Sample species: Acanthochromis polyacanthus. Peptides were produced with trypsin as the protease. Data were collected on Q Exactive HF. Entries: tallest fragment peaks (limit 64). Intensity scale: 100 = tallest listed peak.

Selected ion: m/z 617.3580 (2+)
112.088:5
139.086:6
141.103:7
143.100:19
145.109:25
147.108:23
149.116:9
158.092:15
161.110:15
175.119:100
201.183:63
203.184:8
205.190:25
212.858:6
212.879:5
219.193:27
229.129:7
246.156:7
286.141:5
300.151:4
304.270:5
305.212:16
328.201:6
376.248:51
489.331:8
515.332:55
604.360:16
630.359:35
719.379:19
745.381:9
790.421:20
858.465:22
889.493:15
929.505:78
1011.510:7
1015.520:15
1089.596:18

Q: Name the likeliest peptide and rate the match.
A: [+304.2054]-ALDDAVVAR, 0.99

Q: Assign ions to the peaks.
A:
ion	m/z
Imm-R-NH3	112.088
y1-NH3	158.092
y1	175.119
y2-NH3	229.129
y2	246.156
internal DAV	286.141
whole tag	305.212
y3-NH3	328.201
b1	376.248
b2	489.331
y5	515.332
b3	604.360
y6	630.359
b4	719.379
y7	745.381
b5	790.421
y8	858.465
b6	889.493

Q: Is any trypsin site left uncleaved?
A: No missed cleavages.

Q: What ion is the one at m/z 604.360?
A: Ion b3 is the peak at m/z 604.360: the first 3 residues (ALD), charge 1+.

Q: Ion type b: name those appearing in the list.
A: b1, b2, b3, b4, b5 and b6.

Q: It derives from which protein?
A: 2',3'-cyclic-nucleotide 3'-phosphodiesterase (A0A3Q1FJT3), residues 305 to 313 (shared; other genes: 2).